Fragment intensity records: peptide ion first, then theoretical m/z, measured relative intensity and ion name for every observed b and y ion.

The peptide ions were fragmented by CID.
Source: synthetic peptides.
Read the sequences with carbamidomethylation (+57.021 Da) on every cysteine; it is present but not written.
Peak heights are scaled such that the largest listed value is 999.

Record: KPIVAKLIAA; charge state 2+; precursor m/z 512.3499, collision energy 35
161.092|60 [y(2)] 226.155|130 [b(2)] 274.176|50 [y(3)] 339.239|150 [b(3)] 343.234|10 [y(7)^2+] 375.765|110 [b(7)^2+] 387.260|40 [y(4)] 399.776|100 [y(8)^2+] 432.307|619 [b(8)^2+] 438.307|330 [b(4)]
448.302|999 [y(9)^2+] 467.826|719 [b(9)^2+] 586.392|270 [y(6)] 637.440|200 [b(6)] 685.461|490 [y(7)] 750.524|220 [b(7)] 798.545|290 [y(8)] 863.608|230 [b(8)] 895.598|599 [y(9)]

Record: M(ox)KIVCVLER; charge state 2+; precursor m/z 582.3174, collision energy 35
175.119|20 [y(1)] 258.661|20 [y(4)^2+] 276.138|200 [b(2)] 304.162|40 [y(2)] 389.222|360 [b(3)] 417.246|70 [y(3)] 488.290|120 [b(4)] 508.800|40 [y(8)^2+] 516.314|60 [y(4)] 648.321|20 [b(5)]
676.345|370 [y(5)] 747.389|40 [b(6)] 775.413|999 [y(6)] 860.473|30 [b(7)] 888.497|689 [y(7)] 989.516|50 [b(8)] 1016.592|20 [y(8)]

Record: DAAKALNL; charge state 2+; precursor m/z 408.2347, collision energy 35
132.102|140 [y(1)] 187.071|470 [b(2)] 229.124|90 [b(5)^2+] 246.145|370 [y(2)] 258.108|170 [b(3)] 342.687|170 [b(7)^2+] 350.721|40 [y(7)^2+] 359.229|60 [y(3)] 386.203|90 [b(4)] 430.266|90 [y(4)]
457.241|30 [b(5)] 558.361|350 [y(5)] 570.325|529 [b(6)] 629.398|999 [y(6)] 684.367|599 [b(7)]

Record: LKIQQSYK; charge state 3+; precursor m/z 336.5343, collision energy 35
147.113|30 [y(1)] 199.108|10 [y(3)^2+] 242.186|120 [b(2)] 263.137|20 [y(4)^2+] 306.197|50 [b(5)^2+] 310.176|60 [y(2)] 327.166|50 [y(5)^2+] 349.713|10 [b(6)^2+] 355.270|10 [b(3)] 383.708|450 [y(6)^2+]
397.208|200 [y(3)] 431.245|40 [b(7)^2+] 447.756|999 [y(7)^2+] 483.329|40 [b(4)] 525.267|90 [y(4)] 653.325|10 [y(5)]

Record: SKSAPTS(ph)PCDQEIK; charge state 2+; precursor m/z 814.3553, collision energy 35
260.197|120 [y(2)] 303.166|60 [b(3)] 374.203|330 [b(4)] 389.239|40 [y(3)] 471.256|20 [b(5)] 517.298|490 [y(4)] 528.707|10 [y(8)^2+] 556.210|10 [b(10)^2+] 572.304|50 [b(6)] 579.231|20 [y(9)^2+]
627.757|220 [y(10)^2+] 632.325|110 [y(5)] 663.276|120 [y(11)^2+] 684.760|30 [b(12)^2+] 706.792|100 [y(12)^2+] 739.302|110 [b(7)] 741.303|40 [b(13)^2+] 792.356|50 [y(6)] 889.408|999 [y(7)] 996.386|60 [b(9)]
1056.407|90 [y(8)] 1111.413|400 [b(10)] 1157.454|140 [y(9)] 1239.471|40 [b(11)] 1254.507|829 [y(10)] 1325.544|150 [y(11)] 1368.514|150 [b(12)] 1412.576|250 [y(12)] 1481.598|150 [b(13)]

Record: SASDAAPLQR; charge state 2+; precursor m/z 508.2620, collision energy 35
159.076|50 [b(2)] 175.119|50 [y(1)] 246.108|40 [b(3)] 303.178|30 [y(2)] 328.198|20 [y(6)^2+] 361.135|120 [b(4)] 385.711|20 [y(7)^2+] 416.262|30 [y(3)] 429.227|320 [y(8)^2+] 432.173|290 [b(5)]
464.746|10 [y(9)^2+] 513.314|999 [y(4)] 584.352|679 [y(5)] 655.389|230 [y(6)] 713.346|20 [b(8)] 770.416|120 [y(7)] 841.405|50 [b(9)] 857.448|220 [y(8)]

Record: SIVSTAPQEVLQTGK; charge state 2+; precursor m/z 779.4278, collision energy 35
300.192|40 [b(3)] 305.182|50 [y(3)] 387.224|20 [b(4)] 433.241|40 [y(4)] 451.751|40 [y(8)^2+] 488.271|20 [b(5)] 500.277|20 [y(9)^2+] 546.325|110 [y(5)] 559.309|120 [b(6)] 629.836|80 [y(12)^2+]
645.393|20 [y(6)] 679.370|280 [y(13)^2+] 913.463|10 [b(9)] 999.547|999 [y(9)] 1012.531|50 [b(10)] 1070.584|310 [y(10)] 1125.615|40 [b(11)] 1171.632|90 [y(11)] 1253.674|60 [b(12)] 1258.664|150 [y(12)]
1354.721|30 [b(13)] 1357.732|30 [y(13)]

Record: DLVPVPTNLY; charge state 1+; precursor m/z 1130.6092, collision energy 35
409.208|10 [y(3)] 607.309|629 [y(5)] 706.377|20 [y(6)] 722.408|10 [b(7)] 803.430|999 [y(7)] 836.451|40 [b(8)] 902.498|80 [y(8)] 949.535|250 [b(9)]

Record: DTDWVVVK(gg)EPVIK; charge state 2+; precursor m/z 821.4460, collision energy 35
260.197|30 [y(2)] 332.109|40 [b(3)] 359.265|10 [y(3)] 456.318|380 [y(4)] 463.787|20 [y(7)^2+] 513.321|20 [y(8)^2+] 518.188|220 [b(4)] 562.856|10 [y(9)^2+] 585.361|290 [y(5)] 617.257|390 [b(5)]
655.895|150 [y(10)^2+] 691.851|10 [b(11)^2+] 713.409|70 [y(11)^2+] 716.325|450 [b(6)] 748.393|10 [b(12)^2+] 763.932|240 [y(12)^2+] 827.499|250 [y(6)] 926.567|769 [y(7)] 1025.635|999 [y(8)] 1057.531|110 [b(8)]
1124.704|310 [y(9)] 1186.574|100 [b(9)] 1310.783|10 [y(10)] 1382.695|40 [b(11)] 1495.779|130 [b(12)]

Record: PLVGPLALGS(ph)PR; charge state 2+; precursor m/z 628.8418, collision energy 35
211.144|110 [b(2)] 272.172|290 [y(2)] 310.213|100 [b(3)] 367.234|90 [b(4)] 397.202|20 [y(7)^2+] 439.170|50 [y(3)] 445.728|40 [y(8)^2+] 464.287|10 [b(5)] 496.192|120 [y(4)] 523.773|110 [y(10)^2+]
577.371|50 [b(6)] 580.315|999 [y(11)^2+] 609.276|150 [y(5)] 648.408|100 [b(7)] 680.313|60 [y(6)] 761.492|120 [b(8)] 793.397|40 [y(7)] 818.513|30 [b(9)] 890.450|170 [y(8)] 947.471|250 [y(9)]
1046.539|140 [y(10)]

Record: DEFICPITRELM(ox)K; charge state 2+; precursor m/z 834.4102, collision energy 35
245.077|67 [b(2)] 392.145|466 [b(3)] 502.284|67 [y(8)^2+] 505.229|200 [b(4)] 582.299|333 [y(9)^2+] 638.841|200 [y(10)^2+] 665.260|133 [b(5)] 692.376|133 [y(5)] 712.375|666 [y(11)^2+] 761.357|133 [b(12)^2+]
776.897|999 [y(12)^2+] 793.424|400 [y(6)] 875.397|67 [b(7)] 1003.560|932 [y(8)] 1163.591|533 [y(9)] 1261.588|200 [b(10)] 1374.672|266 [b(11)] 1521.708|67 [b(12)]

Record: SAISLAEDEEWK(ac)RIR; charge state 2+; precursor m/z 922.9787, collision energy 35
272.160|20 [b(3)] 288.203|40 [y(2)] 359.193|40 [b(4)] 444.304|70 [y(3)] 472.277|50 [b(5)] 529.791|999 [y(7)^2+] 543.314|40 [b(6)] 587.304|260 [y(8)^2+] 614.410|60 [y(4)] 651.826|20 [y(9)^2+]
672.356|30 [b(7)] 687.344|90 [y(10)^2+] 743.886|40 [y(11)^2+] 779.381|50 [b(13)^2+] 787.383|270 [b(8)] 800.489|440 [y(5)] 835.923|30 [b(14)^2+] 843.944|120 [y(13)^2+] 879.463|70 [y(14)^2+] 929.532|80 [y(6)]
1045.468|20 [b(10)] 1058.574|689 [y(7)] 1173.601|120 [y(8)] 1231.548|30 [b(11)] 1302.644|30 [y(9)] 1373.681|40 [y(10)] 1401.653|20 [b(12)] 1486.765|20 [y(11)] 1557.754|180 [b(13)] 1573.797|20 [y(12)]
1670.838|260 [b(14)]

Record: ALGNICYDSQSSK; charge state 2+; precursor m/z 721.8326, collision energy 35
234.145|10 [y(2)] 321.177|60 [y(3)] 356.193|80 [b(4)] 449.235|30 [y(4)] 469.277|180 [b(5)] 487.698|20 [y(8)^2+] 536.267|120 [y(5)] 544.240|50 [y(9)^2+] 601.261|30 [y(10)^2+] 629.308|210 [b(6)]
651.294|170 [y(6)] 686.314|60 [y(12)^2+] 792.371|40 [b(7)] 814.358|280 [y(7)] 907.398|60 [b(8)] 974.388|999 [y(8)] 994.430|10 [b(9)] 1087.472|190 [y(9)] 1122.488|30 [b(10)] 1201.515|20 [y(10)]
1209.521|20 [b(11)] 1258.537|130 [y(11)] 1296.552|10 [b(12)]